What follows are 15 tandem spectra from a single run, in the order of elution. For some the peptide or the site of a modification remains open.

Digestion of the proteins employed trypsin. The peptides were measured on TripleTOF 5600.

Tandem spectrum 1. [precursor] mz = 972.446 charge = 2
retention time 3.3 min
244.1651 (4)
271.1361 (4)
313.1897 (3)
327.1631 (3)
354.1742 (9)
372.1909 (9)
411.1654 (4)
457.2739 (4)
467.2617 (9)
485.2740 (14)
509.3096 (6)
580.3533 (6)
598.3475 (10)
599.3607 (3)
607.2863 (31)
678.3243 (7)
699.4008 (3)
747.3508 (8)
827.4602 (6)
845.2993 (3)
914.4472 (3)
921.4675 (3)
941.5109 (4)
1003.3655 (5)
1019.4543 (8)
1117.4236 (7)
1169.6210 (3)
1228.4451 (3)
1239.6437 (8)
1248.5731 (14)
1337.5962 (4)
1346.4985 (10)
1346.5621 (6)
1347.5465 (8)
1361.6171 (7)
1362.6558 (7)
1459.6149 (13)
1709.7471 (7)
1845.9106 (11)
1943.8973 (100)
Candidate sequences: {"AAQTIITQNSAS[Phospho]APVS[Phospho]PK": "likely", "AAQTIITQNS[Phospho]ASAPVS[Phospho]PK": "long shot"}
Neutral mass: 1942.877 Da
Peak identities, assuming the first: 244.1651 y2+, 271.1361 b3+, 313.1897 y3-H3PO4+, 354.1742 b4-H2O+, 372.1909 b4+, 411.1654 y3+, 457.2739 a5+, 467.2617 b5-H2O+, 485.2740 b5+, 509.3096 y5-H3PO4+, 580.3533 b6-H2O+, 598.3475 b6+, 607.2863 y5+, 678.3243 y6+, 699.4008 b7+, 747.3508 y7-H3PO4+, 827.4602 b8+, 941.5109 b9+, 1019.4543 y10-H3PO4+, 1117.4236 y10+, 1228.4451 y11-NH3+, 1239.6437 b13-H3PO4+, 1248.5731 b12-H2O+, 1337.5962 b13+, 1346.5621 y12+, 1459.6149 y13+

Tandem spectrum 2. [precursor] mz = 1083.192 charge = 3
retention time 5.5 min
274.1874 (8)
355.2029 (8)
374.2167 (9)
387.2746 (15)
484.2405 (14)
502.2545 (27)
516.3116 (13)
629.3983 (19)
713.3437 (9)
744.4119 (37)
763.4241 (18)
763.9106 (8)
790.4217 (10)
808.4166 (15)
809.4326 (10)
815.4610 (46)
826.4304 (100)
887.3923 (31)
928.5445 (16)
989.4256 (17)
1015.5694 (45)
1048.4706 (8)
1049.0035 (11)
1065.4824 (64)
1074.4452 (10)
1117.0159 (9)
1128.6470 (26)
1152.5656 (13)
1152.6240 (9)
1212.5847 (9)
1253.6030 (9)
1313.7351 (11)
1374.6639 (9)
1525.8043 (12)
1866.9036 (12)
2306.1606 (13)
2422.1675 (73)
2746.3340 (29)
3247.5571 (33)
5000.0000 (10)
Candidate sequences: {"VVSSEPNLPTQTQSSS[Phospho]PDGQLSIADLELVR": "toss-up", "VVSSEPNLPTQTQSS[Phospho]SPDGQLSIADLELVR": "long shot", "VVSSEPNLPTQTQS[Phospho]SSPDGQLSIADLELVR": "long shot", "VVSSEPNLPTQT[Phospho]QSSSPDGQLSIADLELVR": "long shot"}
Neutral mass: 3246.554 Da
Peak identities, assuming the first: 274.1874 y2+, 355.2029 b4-H2O+, 387.2746 y3+, 484.2405 b5-H2O+, 502.2545 b5+, 516.3116 y4+, 629.3983 y5+, 713.3437 b7+, 744.4119 y6+, 763.4241 y14++, 808.4166 b8-H2O+, 815.4610 y7+, 826.4304 b8+, 928.5445 y8+, 1015.5694 y9+, 1128.6470 y10+, 1313.7351 y12+, 1525.8043 y14+, 1866.9036 y17+, 2422.1675 y22+, 2746.3340 y25+, 3247.5571 precursor+

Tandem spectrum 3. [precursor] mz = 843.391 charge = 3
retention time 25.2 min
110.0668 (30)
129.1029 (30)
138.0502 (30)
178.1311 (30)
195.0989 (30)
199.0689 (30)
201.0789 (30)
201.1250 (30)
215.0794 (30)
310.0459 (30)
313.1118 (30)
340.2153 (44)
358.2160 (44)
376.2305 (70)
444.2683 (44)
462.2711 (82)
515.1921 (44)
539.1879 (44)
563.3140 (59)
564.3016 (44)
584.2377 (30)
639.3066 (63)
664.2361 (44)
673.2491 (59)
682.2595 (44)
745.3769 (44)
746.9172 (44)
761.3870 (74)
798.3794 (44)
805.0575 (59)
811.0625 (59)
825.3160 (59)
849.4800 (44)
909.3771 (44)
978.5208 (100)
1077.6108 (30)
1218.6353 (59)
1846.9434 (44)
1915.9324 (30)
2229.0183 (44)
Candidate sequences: {"EAVTNS[Phospho]PEEGTANAVEASKPFTAK": "toss-up", "EAVT[Phospho]NSPEEGTANAVEASKPFTAK": "long shot"}
Neutral mass: 2527.151 Da
Peak identities, assuming the first: 129.1029 y1-H2O+, 201.1250 y2-NH3+, 563.3140 y5+, 664.2361 b6-H2O+, 849.4800 y8+, 978.5208 y9+, 1077.6108 y10+, 1846.9434 y18+, 1915.9324 y19-H3PO4+, 2229.0183 y21+

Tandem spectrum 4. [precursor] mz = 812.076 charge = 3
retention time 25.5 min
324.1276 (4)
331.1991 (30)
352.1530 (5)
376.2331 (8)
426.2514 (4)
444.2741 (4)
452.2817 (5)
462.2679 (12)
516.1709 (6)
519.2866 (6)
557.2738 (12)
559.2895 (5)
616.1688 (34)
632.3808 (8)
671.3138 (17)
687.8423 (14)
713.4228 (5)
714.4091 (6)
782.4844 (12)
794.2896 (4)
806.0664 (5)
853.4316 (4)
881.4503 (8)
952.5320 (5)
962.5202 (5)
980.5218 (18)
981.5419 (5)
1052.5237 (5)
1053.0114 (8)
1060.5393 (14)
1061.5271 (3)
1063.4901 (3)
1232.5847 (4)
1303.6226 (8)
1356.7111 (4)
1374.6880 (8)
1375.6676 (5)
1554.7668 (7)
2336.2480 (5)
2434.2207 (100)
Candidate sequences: {"ERGVDNPIVHDAAPT[Phospho]PVAAIPSK": "near certain"}
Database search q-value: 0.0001
Neutral mass: 2433.206 Da
Stretches of unproven order: E1-D5, P7-I8, P14-T15, P16-A19, P21-K23
Peak identities: 331.1991 y3+, 444.2741 y4+, 557.2738 b5+, 559.2895 b10++, 671.3138 b6+, 687.8423 b13++, 782.4844 y8+, 806.0664 precursor-H2O+++, 881.4503 b8+, 962.5202 b9-H2O+, 980.5218 b9+, 1052.5237 b20++, 1060.5393 y10+, 1232.5847 b11+, 1303.6226 b12+, 1356.7111 y14-H3PO4+, 1374.6880 b13+, 1554.7668 b15-H3PO4+, 2434.2207 precursor+

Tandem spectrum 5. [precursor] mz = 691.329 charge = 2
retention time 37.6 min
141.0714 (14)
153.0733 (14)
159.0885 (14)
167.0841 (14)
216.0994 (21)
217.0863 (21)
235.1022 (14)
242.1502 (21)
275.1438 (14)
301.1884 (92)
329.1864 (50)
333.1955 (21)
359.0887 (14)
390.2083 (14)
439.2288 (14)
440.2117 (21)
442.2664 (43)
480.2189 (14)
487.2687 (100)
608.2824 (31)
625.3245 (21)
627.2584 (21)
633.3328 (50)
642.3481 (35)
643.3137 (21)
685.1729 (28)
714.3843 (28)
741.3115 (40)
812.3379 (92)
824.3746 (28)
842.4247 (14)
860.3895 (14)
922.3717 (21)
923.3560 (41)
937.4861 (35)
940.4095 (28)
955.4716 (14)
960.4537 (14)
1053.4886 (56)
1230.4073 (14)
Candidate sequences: {"ASGLLQASS[Phospho]PGWK": "very likely", "ASGLLQAS[Phospho]SPGWK": "long shot"}
Neutral mass: 1380.643 Da
Stretches of unproven order: A1-G3, S8-S9, W12-K13
Peak identities, assuming the first: 216.0994 b3+, 242.1502 int(LQ), 301.1884 a4+, 329.1864 b4+, 333.1955 y2+, 390.2083 y3+, 442.2664 b5+, 487.2687 y4+, 642.3481 precursor-H3PO4++, 643.3137 y6-H3PO4+, 741.3115 y6+, 812.3379 y7+, 842.4247 y8-H3PO4+, 922.3717 y8-H2O+, 923.3560 y8-NH3+, 940.4095 y8+, 1053.4886 y9+

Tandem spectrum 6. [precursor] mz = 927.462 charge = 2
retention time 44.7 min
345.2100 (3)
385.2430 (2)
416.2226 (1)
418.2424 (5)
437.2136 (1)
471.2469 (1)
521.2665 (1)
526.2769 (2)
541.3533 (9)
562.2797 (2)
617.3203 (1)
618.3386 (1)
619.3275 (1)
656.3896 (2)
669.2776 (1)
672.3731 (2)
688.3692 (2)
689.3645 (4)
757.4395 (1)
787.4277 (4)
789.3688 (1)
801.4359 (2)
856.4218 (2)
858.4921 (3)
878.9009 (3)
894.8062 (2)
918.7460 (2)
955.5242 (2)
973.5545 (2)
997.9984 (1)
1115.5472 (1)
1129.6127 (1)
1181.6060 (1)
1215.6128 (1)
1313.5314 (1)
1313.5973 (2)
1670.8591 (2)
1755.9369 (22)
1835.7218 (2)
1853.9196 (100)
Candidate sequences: {"IIADYVGS[Phospho]PTTDPLRR": "very likely"}
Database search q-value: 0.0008
Neutral mass: 1852.909 Da
Stretches of unproven order: I1-S8, P13-R16
Peak identities: 541.3533 y4+, 656.3896 y5+, 672.3731 y12-H3PO4++, 757.4395 y6+, 801.4359 b8-H3PO4+, 858.4921 y7+, 955.5242 y8+, 1215.6128 b12-H3PO4+, 1313.5973 b12+

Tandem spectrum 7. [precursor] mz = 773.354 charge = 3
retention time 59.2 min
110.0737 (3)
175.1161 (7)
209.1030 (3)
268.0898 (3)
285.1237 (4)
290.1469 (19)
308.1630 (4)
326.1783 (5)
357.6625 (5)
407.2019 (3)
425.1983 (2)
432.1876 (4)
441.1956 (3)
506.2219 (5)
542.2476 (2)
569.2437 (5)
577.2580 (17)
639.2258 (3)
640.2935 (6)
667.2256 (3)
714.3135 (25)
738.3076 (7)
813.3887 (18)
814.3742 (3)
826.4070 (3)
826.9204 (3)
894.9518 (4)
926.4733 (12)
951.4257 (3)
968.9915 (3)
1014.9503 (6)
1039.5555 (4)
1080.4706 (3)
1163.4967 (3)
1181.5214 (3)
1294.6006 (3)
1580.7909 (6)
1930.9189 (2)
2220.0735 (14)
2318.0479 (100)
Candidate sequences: {"S[Phospho]QSFHAPVDETLIVHATDDR": "toss-up", "SQS[Phospho]FHAPVDETLIVHATDDR": "long shot"}
Neutral mass: 2317.040 Da
Peak identities, assuming the first: 110.0737 immonium H, 175.1161 y1+, 209.1030 int(HA), 285.1237 b3-H3PO4+, 290.1469 y2+, 357.6625 y6++, 407.2019 y7++, 432.1876 b4-H3PO4+, 441.1956 int(PVDE), 506.2219 y4+, 542.2476 int(PVDET), 569.2437 b5-H3PO4+, 577.2580 y5+, 639.2258 a5+, 640.2935 b6-H3PO4+, 667.2256 b5+, 714.3135 y6+, 813.3887 y7+, 894.9518 y16++, 926.4733 y8+, 951.4257 b9-H3PO4+, 1014.9503 b18++, 1039.5555 y9+, 1080.4706 b10-H3PO4+, 1181.5214 b11-H3PO4+, 1294.6006 b12-H3PO4+, 1580.7909 y14+, 1930.9189 b18-H3PO4+, 2318.0479 precursor+

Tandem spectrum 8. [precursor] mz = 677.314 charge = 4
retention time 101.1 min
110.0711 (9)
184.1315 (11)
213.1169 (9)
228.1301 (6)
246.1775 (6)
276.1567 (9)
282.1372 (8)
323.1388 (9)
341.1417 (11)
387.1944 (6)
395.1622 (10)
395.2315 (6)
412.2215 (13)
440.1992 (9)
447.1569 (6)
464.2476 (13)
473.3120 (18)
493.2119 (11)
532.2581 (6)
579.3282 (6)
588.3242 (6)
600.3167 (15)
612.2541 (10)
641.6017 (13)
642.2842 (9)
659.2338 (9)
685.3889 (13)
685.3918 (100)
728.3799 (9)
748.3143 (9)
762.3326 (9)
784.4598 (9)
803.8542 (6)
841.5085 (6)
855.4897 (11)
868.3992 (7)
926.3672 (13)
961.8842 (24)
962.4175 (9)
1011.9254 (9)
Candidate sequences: {"RLSQDKHS[Phospho]ESEEDTEAVPDAGVVK": "toss-up", "RLSQDKHSES[Phospho]EEDTEAVPDAGVVK": "long shot", "RLS[Phospho]QDKHSESEEDTEAVPDAGVVK": "long shot"}
Neutral mass: 2705.227 Da
Peak identities, assuming the first: 110.0711 immonium H, 246.1775 y2+, 473.3120 y5+, 532.2581 b9-H3PO4++, 588.3242 y6+, 600.3167 b5+, 641.6017 b16+++, 685.3889 y7+, 762.3326 b13-H3PO4++, 784.4598 y8+, 855.4897 y9+, 926.3672 b15++, 961.8842 b16++

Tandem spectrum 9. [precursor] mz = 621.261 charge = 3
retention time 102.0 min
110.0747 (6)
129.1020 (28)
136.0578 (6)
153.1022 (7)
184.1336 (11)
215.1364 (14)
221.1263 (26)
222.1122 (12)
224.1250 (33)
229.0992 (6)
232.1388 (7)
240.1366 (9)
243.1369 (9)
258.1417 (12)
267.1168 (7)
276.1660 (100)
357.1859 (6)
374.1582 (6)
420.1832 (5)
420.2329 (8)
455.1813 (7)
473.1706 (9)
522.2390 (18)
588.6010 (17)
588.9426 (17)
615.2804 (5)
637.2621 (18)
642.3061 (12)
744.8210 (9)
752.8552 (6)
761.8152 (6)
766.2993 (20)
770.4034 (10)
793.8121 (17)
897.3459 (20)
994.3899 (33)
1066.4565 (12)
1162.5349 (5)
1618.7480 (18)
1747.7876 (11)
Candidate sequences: {"KLS[Phospho]DSEKPMEDMDTR": "toss-up", "KLSDS[Phospho]EKPMEDMDTR": "toss-up"}
Neutral mass: 1860.761 Da
Peak identities, assuming the first: 229.0992 int(PM), 276.1660 y2+, 473.1706 int(PMED), 522.2390 y4+, 588.6010 precursor-H3PO4+++, 637.2621 y5+, 642.3061 b6-H3PO4+, 744.8210 b13-H3PO4++, 761.8152 y13-H3PO4++, 766.2993 y6+, 770.4034 b7-H3PO4+, 793.8121 b13++, 897.3459 y7+, 994.3899 y8+

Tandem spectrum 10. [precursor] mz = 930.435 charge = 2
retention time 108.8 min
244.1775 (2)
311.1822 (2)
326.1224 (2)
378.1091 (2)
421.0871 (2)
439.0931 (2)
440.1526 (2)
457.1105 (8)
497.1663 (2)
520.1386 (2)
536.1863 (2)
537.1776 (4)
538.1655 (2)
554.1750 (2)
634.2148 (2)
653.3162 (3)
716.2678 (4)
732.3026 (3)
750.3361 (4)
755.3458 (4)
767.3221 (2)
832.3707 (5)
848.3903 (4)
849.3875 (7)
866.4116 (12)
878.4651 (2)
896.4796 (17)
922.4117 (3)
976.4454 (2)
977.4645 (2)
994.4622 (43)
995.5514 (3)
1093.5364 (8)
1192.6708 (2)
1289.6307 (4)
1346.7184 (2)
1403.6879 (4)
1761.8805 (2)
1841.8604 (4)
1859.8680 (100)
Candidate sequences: {"NGNGNGGPVVPAAGTSVS[Phospho]PK": "likely", "NGNGNGGPVVPAAGTS[Phospho]VSPK": "long shot"}
Neutral mass: 1858.855 Da
Peak identities, assuming the first: 440.1526 b5-NH3+, 497.1663 b6-NH3+, 755.3458 y7+, 848.3903 b10-H2O+, 849.3875 b10-NH3+, 866.4116 b10+, 896.4796 y10-H3PO4+, 976.4454 y10-H2O+, 994.4622 y10+, 995.5514 y11-H3PO4+, 1093.5364 y11+, 1289.6307 y13+, 1403.6879 y15+, 1859.8680 precursor+

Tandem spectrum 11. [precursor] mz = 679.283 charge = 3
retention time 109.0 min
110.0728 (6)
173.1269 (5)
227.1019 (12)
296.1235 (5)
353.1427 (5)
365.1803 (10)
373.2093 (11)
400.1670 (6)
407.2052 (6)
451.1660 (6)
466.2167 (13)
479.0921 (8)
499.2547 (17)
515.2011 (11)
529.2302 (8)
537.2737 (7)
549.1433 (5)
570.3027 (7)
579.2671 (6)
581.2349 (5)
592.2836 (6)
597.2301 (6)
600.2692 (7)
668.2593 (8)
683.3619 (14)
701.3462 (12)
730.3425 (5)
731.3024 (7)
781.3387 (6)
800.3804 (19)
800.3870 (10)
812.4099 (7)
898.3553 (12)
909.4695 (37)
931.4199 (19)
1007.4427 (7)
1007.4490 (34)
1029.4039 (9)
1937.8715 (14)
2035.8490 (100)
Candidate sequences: {"TVS[Phospho]HGQHAMPELAGS[Phospho]PEK": "toss-up", "T[Phospho]VSHGQHAMPELAGS[Phospho]PEK": "toss-up"}
Neutral mass: 2034.827 Da
Peak identities, assuming the first: 110.0728 immonium H, 173.1269 a2+, 227.1019 int(PE), 365.1803 b7-H3PO4++, 373.2093 y3+, 407.2052 b4-H3PO4+, 466.2167 b9-H3PO4++, 499.2547 y5-H3PO4+, 515.2011 b9++, 579.2671 b11-H3PO4++, 592.2836 b6-H3PO4+, 597.2301 y5+, 668.2593 y6+, 683.3619 y7-H3PO4+, 781.3387 y7+, 800.3804 b8-H3PO4+, 812.4099 y8-H3PO4+, 898.3553 b8+, 909.4695 y9-H3PO4+, 931.4199 b9-H3PO4+, 1007.4427 y9+, 1029.4039 b9+

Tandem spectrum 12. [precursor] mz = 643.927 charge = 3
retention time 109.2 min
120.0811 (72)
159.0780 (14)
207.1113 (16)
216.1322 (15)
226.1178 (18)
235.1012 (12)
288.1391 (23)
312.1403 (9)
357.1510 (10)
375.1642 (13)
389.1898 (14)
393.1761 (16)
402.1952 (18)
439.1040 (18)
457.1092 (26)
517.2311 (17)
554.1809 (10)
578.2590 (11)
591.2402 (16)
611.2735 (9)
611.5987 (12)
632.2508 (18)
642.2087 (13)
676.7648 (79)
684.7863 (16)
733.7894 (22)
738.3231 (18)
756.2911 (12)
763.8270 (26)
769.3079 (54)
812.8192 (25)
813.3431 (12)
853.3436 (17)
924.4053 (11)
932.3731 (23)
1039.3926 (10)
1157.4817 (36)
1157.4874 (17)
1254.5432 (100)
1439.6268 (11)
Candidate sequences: {"ASFSANPPQYHDDADS[Phospho]K": "near certain"}
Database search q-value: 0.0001
Neutral mass: 1928.759 Da
Stretches of unproven order: A1-S2, P7-K17
Peak identities: 120.0811 immonium F, 159.0780 b2+, 216.1322 y2-H3PO4+, 226.1178 int(PQ), 288.1391 b3-H2O+, 375.1642 b4-H2O+, 393.1761 b4+, 402.1952 y4-H3PO4+, 517.2311 y5-H3PO4+, 578.2590 b6+, 591.2402 y15+++, 611.2735 precursor-H3PO4+++, 632.2508 y6-H3PO4+, 676.7648 y11++, 684.7863 y12-H3PO4++, 733.7894 y12++, 738.3231 int(PPQYHD), 763.8270 y14-H3PO4++, 769.3079 y13++, 812.8192 y14++, 932.3731 y8-H3PO4+, 1157.4874 y10-H3PO4+, 1254.5432 y11-H3PO4+, 1439.6268 y13-H3PO4+

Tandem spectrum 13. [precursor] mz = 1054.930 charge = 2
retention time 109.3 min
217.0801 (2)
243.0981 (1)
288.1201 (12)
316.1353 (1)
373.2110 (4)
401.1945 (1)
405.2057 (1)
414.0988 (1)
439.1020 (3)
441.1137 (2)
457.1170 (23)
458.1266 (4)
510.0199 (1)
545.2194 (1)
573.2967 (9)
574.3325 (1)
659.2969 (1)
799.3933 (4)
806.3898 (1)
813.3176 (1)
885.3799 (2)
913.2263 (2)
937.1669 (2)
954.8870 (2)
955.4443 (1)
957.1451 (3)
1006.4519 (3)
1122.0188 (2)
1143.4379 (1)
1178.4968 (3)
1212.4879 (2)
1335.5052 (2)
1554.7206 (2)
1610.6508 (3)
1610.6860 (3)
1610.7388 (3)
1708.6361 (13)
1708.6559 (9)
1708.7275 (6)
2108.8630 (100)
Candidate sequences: {"SEAIPEEEEES[Phospho]PEPAETR": "very likely"}
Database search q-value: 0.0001
Neutral mass: 2107.845 Da
Stretches of unproven order: S1-E2, P5-E8, E9-S11, P12-E13, P14-A15, E16-R18
Peak identities: 217.0801 b2+, 288.1201 b3+, 405.2057 y3+, 573.2967 y5+, 799.3933 y7+, 885.3799 b8+, 1212.4879 b11-H3PO4+, 1335.5052 y11-H2O+, 1610.6860 y14-H3PO4+, 1708.6559 y14+

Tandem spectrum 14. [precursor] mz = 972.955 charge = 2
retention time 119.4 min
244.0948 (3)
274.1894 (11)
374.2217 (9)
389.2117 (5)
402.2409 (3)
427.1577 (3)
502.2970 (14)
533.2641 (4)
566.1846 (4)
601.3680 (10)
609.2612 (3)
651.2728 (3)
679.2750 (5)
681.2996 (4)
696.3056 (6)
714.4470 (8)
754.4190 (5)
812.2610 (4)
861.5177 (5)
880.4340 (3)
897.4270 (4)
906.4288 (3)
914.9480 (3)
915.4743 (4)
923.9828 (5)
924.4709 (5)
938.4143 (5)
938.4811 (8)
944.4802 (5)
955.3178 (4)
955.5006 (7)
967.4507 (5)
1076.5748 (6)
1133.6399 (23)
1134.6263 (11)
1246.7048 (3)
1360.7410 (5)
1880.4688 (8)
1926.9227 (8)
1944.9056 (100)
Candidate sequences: {"S[Phospho]SSENNLGTNFLVLDVR": "toss-up", "SSS[Phospho]ENNLGTNFLVLDVR": "long shot", "SS[Phospho]SENNLGTNFLVLDVR": "long shot"}
Neutral mass: 1943.895 Da
Peak identities, assuming the first: 244.0948 b3-H3PO4+, 274.1894 y2+, 389.2117 y3+, 502.2970 y4+, 601.3680 y5+, 714.4470 y6+, 861.5177 y7+, 923.9828 precursor-H3PO4++, 1133.6399 y10+, 1246.7048 y11+, 1360.7410 y12+, 1944.9056 precursor+

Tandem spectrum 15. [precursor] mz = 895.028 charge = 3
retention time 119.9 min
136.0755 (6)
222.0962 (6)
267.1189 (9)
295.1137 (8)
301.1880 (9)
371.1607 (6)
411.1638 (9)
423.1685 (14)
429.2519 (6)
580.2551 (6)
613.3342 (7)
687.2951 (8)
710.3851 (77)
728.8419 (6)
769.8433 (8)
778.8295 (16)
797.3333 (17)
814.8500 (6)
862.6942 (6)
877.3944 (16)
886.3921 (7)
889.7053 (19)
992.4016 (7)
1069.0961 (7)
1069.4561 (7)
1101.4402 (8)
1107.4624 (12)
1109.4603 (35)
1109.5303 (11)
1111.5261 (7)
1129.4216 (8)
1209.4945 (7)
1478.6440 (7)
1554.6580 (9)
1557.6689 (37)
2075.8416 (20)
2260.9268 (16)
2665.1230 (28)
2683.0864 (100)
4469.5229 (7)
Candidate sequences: {"MYQGAGGDMDGAMDDDAPAPSGGSGAGPK": "toss-up"}
Neutral mass: 2682.062 Da
Peak identities: 136.0755 immonium Y, 267.1189 a2+, 295.1137 b2+, 301.1880 y3+, 423.1685 b3+, 429.2519 y5+, 2075.8416 y23+, 2260.9268 y26+, 2683.0864 precursor+